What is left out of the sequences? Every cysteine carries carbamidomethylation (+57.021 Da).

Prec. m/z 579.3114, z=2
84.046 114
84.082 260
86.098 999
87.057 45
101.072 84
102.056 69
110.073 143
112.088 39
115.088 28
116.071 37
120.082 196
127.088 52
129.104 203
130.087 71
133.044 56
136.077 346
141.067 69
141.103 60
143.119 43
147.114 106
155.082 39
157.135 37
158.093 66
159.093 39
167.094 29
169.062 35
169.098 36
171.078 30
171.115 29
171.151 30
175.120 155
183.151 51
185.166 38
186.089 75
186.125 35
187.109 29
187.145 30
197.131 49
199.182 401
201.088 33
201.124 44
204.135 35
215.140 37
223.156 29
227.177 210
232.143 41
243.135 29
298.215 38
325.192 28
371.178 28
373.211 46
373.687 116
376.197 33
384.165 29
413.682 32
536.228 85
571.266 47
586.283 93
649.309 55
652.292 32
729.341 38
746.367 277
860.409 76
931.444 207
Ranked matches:
1) LIANPLCNSR (near certain)
PTMs: only the fixed ones
Matched intensity: 51%
Bond coverage: 7 of 9
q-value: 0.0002
Protein: Factor VII-activating protease (Habp2, Q8K0D2)
Protein positions: 469-478
Measured neutral mass: 1156.608 Da
Order not shown by the fragments: N8-S9
Fragment assignments: imm L/I at 86.10, imm N at 87.06, imm R-NH3 at 112.09, imm C(cam) at 133.04, y1-NH3 at 158.09, y1 at 175.12, internal-AN at 186.09, a2 at 199.18, b2 at 227.18, b3 at 298.22, internal-NPL at 325.19, internal-PLC at 371.18, y6^2+ at 373.69, y3 at 376.20, y4 at 536.23, y5 at 649.31, y6-NH3 at 729.34, y6 at 746.37, y7 at 860.41, y8 at 931.44

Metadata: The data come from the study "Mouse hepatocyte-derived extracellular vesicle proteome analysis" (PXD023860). The material is from Mus musculus. The sample: strain: AML12; material: extracellular vesicles from hepatocyte conditioned medium; genotype: wild type; medium: serum-free medium; time: 48 h conditioning; extract: ultracentrifugation EV pellet. Enzyme used for proteolysis: trypsin. Acquired on Q Exactive.